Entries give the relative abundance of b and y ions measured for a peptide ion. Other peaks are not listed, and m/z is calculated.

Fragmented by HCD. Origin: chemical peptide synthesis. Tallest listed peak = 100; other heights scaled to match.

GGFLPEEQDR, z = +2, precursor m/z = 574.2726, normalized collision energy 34
115.050 / 1 <b2>
175.119 / 33 <y1>
262.119 / 32 <b3>
290.146 / 1 <y2>
375.203 / 1 <b4>
387.175 / 17 <y6++>
418.204 / 5 <y3>
443.717 / 2 <y7++>
547.247 / 10 <y4>
676.290 / 9 <y5>
773.342 / 100 <y6>
886.427 / 6 <y7>

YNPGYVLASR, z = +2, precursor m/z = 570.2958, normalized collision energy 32
175.119 / 45 <y1>
262.151 / 13 <y2>
273.174 / 1 <y5++>
278.114 / 43 <b2>
333.188 / 18 <y3>
375.166 / 1 <b3>
431.743 / 61 <y8++>
432.188 / 3 <b4>
446.272 / 22 <y4>
488.764 / 2 <y9++>
545.341 / 31 <y5>
694.320 / 1 <b6>
708.404 / 16 <y6>
765.425 / 23 <y7>
807.404 / 3 <b7>
862.478 / 100 <y8>
965.473 / 3 <b9>
976.521 / 3 <y9>

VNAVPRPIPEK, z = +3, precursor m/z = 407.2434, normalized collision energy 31
147.113 / 100 <y1>
214.119 / 38 <b2>
276.155 / 14 <y2>
285.156 / 31 <b3>
370.227 / 7 <y6++>
373.208 / 54 <y3>
384.224 / 3 <b4>
418.753 / 77 <y7++>
424.261 / 1 <b8++>
468.287 / 24 <y8++>
486.292 / 1 <y4>
503.806 / 44 <y9++>
537.309 / 1 <b10++>
560.827 / 42 <y10++>
583.345 / 3 <y5>
637.378 / 1 <b6>
739.446 / 2 <y6>
836.499 / 57 <y7>
847.515 / 3 <b8>
935.567 / 2 <y8>

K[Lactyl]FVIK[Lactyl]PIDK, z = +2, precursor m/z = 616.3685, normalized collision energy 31
147.113 / 81 <y1>
262.140 / 50 <y2>
348.192 / 57 <b2>
375.224 / 4 <y3>
447.260 / 45 <b3>
472.277 / 100 <y4>
543.316 / 9 <b8++>
672.393 / 45 <y5>
760.460 / 5 <b5>
785.477 / 34 <y6>
884.545 / 31 <y7>
1031.614 / 21 <y8>
1085.624 / 4 <b8>

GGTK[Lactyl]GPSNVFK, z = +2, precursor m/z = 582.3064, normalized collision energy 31
115.050 / 2 <b2>
147.113 / 33 <y1>
216.098 / 15 <b3>
294.181 / 22 <y2>
346.192 / 1 <y6++>
386.185 / 9 <b8++>
393.250 / 5 <y3>
416.214 / 7 <b4>
473.235 / 7 <b5>
474.761 / 14 <y8++>
525.285 / 7 <y9++>
553.796 / 1 <y10++>
594.325 / 5 <y5>
657.320 / 6 <b7>
691.377 / 39 <y6>
748.399 / 100 <y7>
870.432 / 2 <b9>
948.515 / 19 <y8>
1017.500 / 1 <b10>
1049.563 / 1 <y9>

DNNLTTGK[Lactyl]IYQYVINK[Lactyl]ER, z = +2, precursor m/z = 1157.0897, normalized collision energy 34
175.119 / 40 <y1>
230.077 / 37 <b2>
304.162 / 10 <y2>
344.120 / 39 <b3>
457.204 / 13 <b4>
504.278 / 16 <y3>
558.252 / 7 <b5>
618.321 / 34 <y4>
659.299 / 4 <b6>
731.405 / 29 <y5>
830.473 / 24 <y6>
993.536 / 34 <y7>
1121.595 / 31 <y8>
1284.658 / 100 <y9>
1397.742 / 55 <y10>
1597.858 / 9 <y11>
1654.880 / 34 <y12>
1755.928 / 29 <y13>
1856.975 / 21 <y14>

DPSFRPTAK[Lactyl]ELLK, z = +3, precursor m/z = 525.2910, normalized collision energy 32
147.113 / 38 <y1>
187.144 / 3 <y3++>
213.087 / 20 <b2>
260.197 / 14 <y2>
300.119 / 2 <b3>
302.148 / 3 <b5++>
351.723 / 3 <y5++>
373.281 / 11 <y3>
401.198 / 2 <b7++>
436.717 / 2 <b8++>
486.292 / 1 <y8++>
502.324 / 9 <y4>
536.775 / 3 <b9++>
564.343 / 14 <y9++>
637.877 / 29 <y10++>
657.838 / 2 <b11++>
681.393 / 100 <y11++>
702.440 / 4 <y5>
729.919 / 4 <y12++>
773.477 / 7 <y6>
801.389 / 2 <b7>
874.524 / 5 <y7>
971.577 / 4 <y8>
1201.585 / 2 <b10>

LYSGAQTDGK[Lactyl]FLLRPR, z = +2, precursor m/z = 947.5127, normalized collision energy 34
175.119 / 26 <y1>
272.172 / 22 <y2>
277.155 / 9 <b2>
364.187 / 4 <b3>
492.245 / 5 <b5>
529.827 / 100 <y8++>
654.441 / 4 <y5>
765.923 / 7 <y13++>
809.439 / 14 <y14++>
836.378 / 12 <b8>
890.971 / 6 <y15++>
1058.647 / 37 <y8>
1622.854 / 4 <b14>

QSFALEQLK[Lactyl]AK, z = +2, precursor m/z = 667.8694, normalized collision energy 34
147.113 / 21 <y1>
216.098 / 31 <b2>
218.150 / 30 <y2>
363.166 / 18 <b3>
418.266 / 62 <y3>
434.203 / 10 <b4>
451.271 / 2 <y7++>
531.350 / 40 <y4>
659.409 / 29 <y5>
788.451 / 100 <y6>
901.535 / 83 <y7>
917.473 / 5 <b8>
972.572 / 61 <y8>
1119.641 / 43 <y9>
1188.626 / 2 <b10>
1206.673 / 14 <y10>

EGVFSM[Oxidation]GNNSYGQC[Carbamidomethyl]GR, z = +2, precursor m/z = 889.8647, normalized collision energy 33
175.119 / 100 <y1>
187.071 / 88 <b2>
232.140 / 50 <y2>
286.140 / 59 <b3>
577.251 / 20 <y5>
1112.454 / 60 <y10>
1259.500 / 26 <b12>

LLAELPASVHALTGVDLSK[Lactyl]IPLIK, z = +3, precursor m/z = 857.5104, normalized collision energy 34
147.113 / 19 <y1>
187.144 / 3 <y3++>
227.175 / 57 <b2>
260.197 / 17 <y2>
298.213 / 18 <b3>
427.255 / 33 <b4>
470.334 / 100 <y4>
583.418 / 9 <y5>
839.001 / 8 <y15++>
870.566 / 9 <y7>
983.650 / 5 <y8>
1016.096 / 18 <y19++>
1072.638 / 4 <y20++>
1098.677 / 7 <y9>
1172.678 / 10 <y22++>
1254.767 / 11 <y11>
1355.814 / 13 <y12>
1468.899 / 12 <y13>
1539.936 / 8 <y14>
1676.995 / 12 <y15>

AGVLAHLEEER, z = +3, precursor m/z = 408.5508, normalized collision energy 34
129.066 / 12 <b2>
175.119 / 36 <y1>
228.134 / 4 <b3>
304.162 / 37 <y2>
341.218 / 1 <b4>
406.698 / 66 <y6++>
433.204 / 15 <y3>
442.217 / 17 <y7++>
498.759 / 9 <y8++>
548.293 / 1 <y9++>
562.247 / 46 <y4>
576.804 / 2 <y10++>
675.331 / 100 <y5>
812.390 / 42 <y6>
883.427 / 41 <y7>
996.511 / 13 <y8>

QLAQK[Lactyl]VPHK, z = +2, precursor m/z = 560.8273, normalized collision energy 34
147.113 / 10 <y1>
242.150 / 12 <b2>
284.172 / 17 <y2>
313.187 / 15 <b3>
340.708 / 1 <y5++>
381.224 / 100 <y3>
404.737 / 5 <y6++>
440.256 / 8 <y7++>
441.246 / 5 <b4>
480.293 / 16 <y4>
487.775 / 8 <b8++>
496.798 / 2 <y8++>
641.362 / 1 <b5>
680.409 / 26 <y5>
808.468 / 12 <y6>
879.505 / 45 <y7>
974.542 / 1 <b8>
992.589 / 5 <y8>